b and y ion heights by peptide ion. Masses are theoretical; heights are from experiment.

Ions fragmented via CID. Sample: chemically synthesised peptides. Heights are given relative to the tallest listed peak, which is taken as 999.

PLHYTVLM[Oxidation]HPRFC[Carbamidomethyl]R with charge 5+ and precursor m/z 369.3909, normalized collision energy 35
566.779;999 [y8++]
411.211;859 [y9+++]
348.203;824 [b3+]
444.894;564 [y10+++]
510.237;446 [y7++]
245.795;355 [y5+++]
306.661;292 [b5++]
340.494;235 [y7+++]
499.248;225 [y11+++]
412.737;215 [b7++]
482.218;212 [y3+]
616.313;202 [y9++]
454.576;199 [b11+++]
175.119;197 [y1+]
378.188;189 [y8+++]
356.195;186 [b6++]
174.605;180 [b3++]
511.266;176 [b4+]
319.663;147 [y4++]
256.137;123 [b4++]
211.144;94 [b2+]
666.837;64 [y10++]
213.445;63 [y4+++]
711.382;61 [b6+]
402.543;60 [b10+++]
544.934;56 [y12+++]
241.613;55 [y3++]
335.150;50 [y2+]
486.255;47 [b8++]
503.599;43 [b12+++]
612.314;38 [b5+]
824.466;35 [b7+]
582.629;18 [y13+++]
603.310;11 [b10++]
971.502;9 [b8+]
168.078;7 [y2++]
638.319;7 [y4+]
368.190;7 [y5++]
370.192;4 [b9+++]
748.368;3 [y11++]
681.361;2 [b11++]
872.431;1 [y6+]
816.898;1 [y12++]

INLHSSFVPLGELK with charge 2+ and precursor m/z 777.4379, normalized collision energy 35
656.398;999 [y6+]
1076.599;939 [y10+]
898.478;578 [b8+]
607.332;574 [y11++]
989.567;468 [y9+]
663.874;252 [y12++]
755.466;237 [y7+]
902.535;209 [y8+]
1213.658;209 [y11+]
478.277;170 [b4+]
1294.679;147 [b12+]
720.896;146 [y13++]
565.309;145 [b5+]
799.410;114 [b7+]
260.197;64 [y2+]
1407.763;63 [b13+]
446.261;61 [y4+]
652.341;60 [b6+]
1108.615;59 [b10+]
559.345;45 [y5+]
704.385;34 [b13++]
1326.742;32 [y12+]
228.134;26 [b2+]
341.218;26 [b3+]
647.843;26 [b12++]
583.322;24 [b11++]
1165.636;20 [b11+]
389.239;16 [y3+]
995.531;13 [b9+]
498.269;7 [b9++]
400.208;5 [b7++]
495.287;3 [y9++]
378.237;1 [y7++]
1440.785;1 [y13+]

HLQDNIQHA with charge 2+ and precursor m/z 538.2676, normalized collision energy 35
493.744;999 [b8++]
494.236;999 [b4+]
849.421;446 [b7+]
251.150;291 [b2+]
825.385;257 [y7+]
227.114;181 [y2+]
582.299;114 [y5+]
721.363;114 [b6+]
938.469;112 [y8+]
697.326;96 [y6+]
361.185;87 [b6++]
608.279;47 [b5+]
355.172;31 [y3+]
379.209;25 [b3+]
469.738;22 [y8++]
468.257;16 [y4+]
425.214;14 [b7++]
413.196;6 [y7++]
349.167;3 [y6++]
986.480;1 [b8+]
247.622;1 [b4++]

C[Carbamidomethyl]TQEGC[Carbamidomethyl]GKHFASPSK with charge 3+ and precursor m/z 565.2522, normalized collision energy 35
559.774;999 [y10++]
716.836;737 [y13++]
588.285;608 [y11++]
774.322;398 [b14++]
652.806;299 [y12++]
387.201;229 [y7++]
636.335;205 [y6+]
767.359;181 [y14++]
773.394;165 [y7+]
489.267;145 [y5+]
603.245;143 [b10++]
262.086;112 [b2+]
519.187;108 [b4+]
479.759;106 [y9++]
682.280;106 [b12++]
234.145;97 [y2+]
331.198;70 [y3+]
736.239;63 [b6+]
418.230;61 [y4+]
390.144;48 [b3+]
638.763;38 [b11++]
921.355;32 [b8+]
730.806;30 [b13++]
245.137;15 [y5++]
576.208;9 [b5+]
461.181;9 [b8++]
793.260;7 [b7+]
901.489;6 [y8+]
958.510;6 [y9+]
318.671;5 [y6++]
1175.563;4 [y11+]
1118.541;4 [y10+]

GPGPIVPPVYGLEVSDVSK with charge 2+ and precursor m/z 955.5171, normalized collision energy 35
1389.726;999 [y13+]
521.308;267 [b6+]
933.489;78 [y9+]
695.367;74 [y13++]
927.006;62 [y18++]
849.969;44 [y16++]
876.467;33 [y8+]
448.240;32 [y4+]
1292.673;32 [y12+]
1488.794;32 [y14+]
814.482;28 [b9+]
1096.552;28 [y10+]
1375.762;28 [b14+]
878.480;27 [y17++]
422.240;25 [b5+]
1577.821;22 [b16+]
1763.921;21 [b18+]
634.341;20 [y6+]
618.361;20 [b7+]
763.383;19 [y7+]
977.545;15 [b10+]
1147.651;15 [b12+]
1755.953;14 [y17+]
1676.889;13 [b17+]
333.213;11 [y3+]
1195.620;9 [y11+]
1034.567;9 [b11+]
467.248;9 [y9++]
715.414;8 [b8+]
535.272;8 [y5+]
1462.794;7 [b15+]
744.901;5 [y14++]
801.443;4 [y15++]
309.156;2 [b4+]
1698.931;2 [y16+]
598.314;1 [y11++]
1601.879;1 [y15+]

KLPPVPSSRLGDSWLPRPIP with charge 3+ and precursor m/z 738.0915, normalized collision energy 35
986.044;999 [y18++]
1042.586;270 [y19++]
839.457;264 [y15++]
719.445;125 [b7+]
965.557;123 [y8+]
1049.102;120 [b19++]
624.359;100 [b12++]
625.848;68 [y11++]
888.991;55 [y16++]
692.445;54 [y6+]
579.361;37 [y5+]
878.525;28 [y7+]
703.899;28 [y12++]
865.983;25 [b16++]
667.875;24 [b13++]
632.413;22 [b6+]
944.034;22 [b17++]
992.560;21 [b18++]
817.457;20 [b15++]
326.207;20 [y3+]
482.309;19 [y4+]
242.186;17 [b2+]
535.360;16 [b5+]
806.477;15 [b8+]
538.335;15 [b10++]
540.795;11 [y9++]
436.292;11 [b4+]
962.578;11 [b9+]
339.239;10 [b3+]
569.306;9 [y10++]
1075.662;9 [b10+]
483.282;9 [y8++]
1132.684;9 [b11+]
1250.689;6 [y11+]
290.184;5 [y5++]
747.415;5 [y13++]
1080.584;5 [y9+]
1137.605;4 [y10+]
229.155;4 [y2+]
1247.711;2 [b12+]
268.184;2 [b5++]
360.226;2 [b7++]
1334.743;1 [b13+]

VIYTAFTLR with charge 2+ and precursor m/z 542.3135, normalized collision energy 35
871.467;999 [y7+]
536.319;270 [y4+]
213.160;201 [b2+]
708.404;148 [y6+]
436.237;145 [y7++]
607.356;111 [y5+]
376.223;61 [b3+]
477.271;60 [b4+]
389.251;60 [y3+]
695.376;39 [b6+]
288.203;38 [y2+]
548.308;31 [b5+]
796.424;23 [b7+]
984.551;13 [y8+]
909.508;10 [b8+]
175.119;10 [y1+]
492.779;8 [y8++]
354.706;1 [y6++]

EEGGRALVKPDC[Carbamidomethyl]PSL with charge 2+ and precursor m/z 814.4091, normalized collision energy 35
940.521;999 [b9+]
688.297;718 [y6+]
1152.601;517 [b11+]
685.366;447 [y13++]
476.217;333 [y4+]
749.888;282 [y14++]
373.135;189 [b4+]
713.358;150 [b7+]
748.862;98 [b14++]
316.114;97 [b3+]
316.187;97 [y3+]
915.460;84 [y8+]
1312.631;74 [b12+]
1312.704;74 [y12+]
458.234;67 [y8++]
656.819;58 [b12++]
656.856;58 [y12++]
600.274;48 [b6+]
529.237;44 [b5+]
576.804;32 [b11++]
1037.574;31 [b10+]
1099.582;31 [y10+]
1028.544;27 [y9+]
705.346;27 [b13++]
628.345;18 [y11++]
519.291;16 [b10++]
550.294;10 [y10++]
259.092;8 [b2+]
591.244;8 [y5+]
1369.726;7 [y13+]
357.182;7 [b7++]
1255.683;2 [y11+]
514.776;2 [y9++]
1498.768;1 [y14+]